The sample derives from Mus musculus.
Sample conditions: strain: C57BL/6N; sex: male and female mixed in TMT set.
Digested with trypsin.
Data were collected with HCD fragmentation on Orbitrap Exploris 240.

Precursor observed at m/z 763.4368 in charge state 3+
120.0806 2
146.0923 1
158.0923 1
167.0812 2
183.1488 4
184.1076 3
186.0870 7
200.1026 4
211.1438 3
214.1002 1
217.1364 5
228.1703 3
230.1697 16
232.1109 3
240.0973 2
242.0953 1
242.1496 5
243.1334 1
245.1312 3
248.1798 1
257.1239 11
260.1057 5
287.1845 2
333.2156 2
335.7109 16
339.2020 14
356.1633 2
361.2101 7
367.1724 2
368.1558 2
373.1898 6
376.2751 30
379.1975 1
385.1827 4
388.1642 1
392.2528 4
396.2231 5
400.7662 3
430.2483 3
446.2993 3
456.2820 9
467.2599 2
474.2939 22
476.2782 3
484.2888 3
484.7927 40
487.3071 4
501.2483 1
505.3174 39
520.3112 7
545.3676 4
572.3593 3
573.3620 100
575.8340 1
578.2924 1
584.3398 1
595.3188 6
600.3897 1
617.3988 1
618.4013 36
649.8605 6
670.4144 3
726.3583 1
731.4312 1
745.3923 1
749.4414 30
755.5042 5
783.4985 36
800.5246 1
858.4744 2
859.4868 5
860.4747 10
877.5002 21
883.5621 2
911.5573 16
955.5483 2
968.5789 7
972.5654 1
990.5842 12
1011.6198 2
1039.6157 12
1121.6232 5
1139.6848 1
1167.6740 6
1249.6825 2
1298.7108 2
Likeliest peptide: (tmt)-MIVPLQGAQMLQMLEK(tmt) (confidence 99%)
Precursor error: +0.6 ppm
Matched intensity: 82%
Bond coverage: 15 of 15
Protein: Glycine N-acyltransferase (Glyat, Q91XE0)
Protein positions: 1-16
Species: Mus musculus
Measured neutral mass: 2287.289 Da
Peak identities:
573.3620 b3
505.3174 y2
618.4013 y3
783.4985 b5
749.4414 y4
376.2751 y1
474.2939 b2
877.5002 y5
230.1697 tag ion
911.5573 b6
339.2020 internal-PLQ
1039.6157 b8
990.5842 y6
257.1239 internal-QGA
860.4747 y5-NH3
456.2820 b2-H2O
361.2101 b1
968.5789 b7
186.0870 internal-QG
595.3188 internal-PLQGAQ
1167.6740 b9
373.1898 internal-QML
217.1364 internal-ML-CO
859.4868 y5-H2O
242.1496 internal-LQ
1121.6232 y7
396.2231 internal-PLQG
260.1057 internal-QM
755.5042 a5
487.3071 y2-H2O
545.3676 a3
385.1827 internal-QGAQ
183.1488 internal-PL-CO
200.1026 internal-AQ
430.2483 y5-H2O^2
670.4144 b4
211.1438 internal-PL
232.1109 internal-QM-CO
446.2993 a2
245.1312 internal-ML
1298.7108 b10
883.5621 a6
467.2599 internal-PLQGA
955.5483 y15-H2O^2
1011.6198 a8
1249.6825 y8
858.4744 y13^2
333.2156 a1
600.3897 y3-H2O
243.1334 internal-LE
1139.6848 a9
731.4312 y4-H2O
972.5654 y6-H2O
388.1642 internal-GAQM
158.0923 internal-QG-CO
501.2483 internal-QMLQ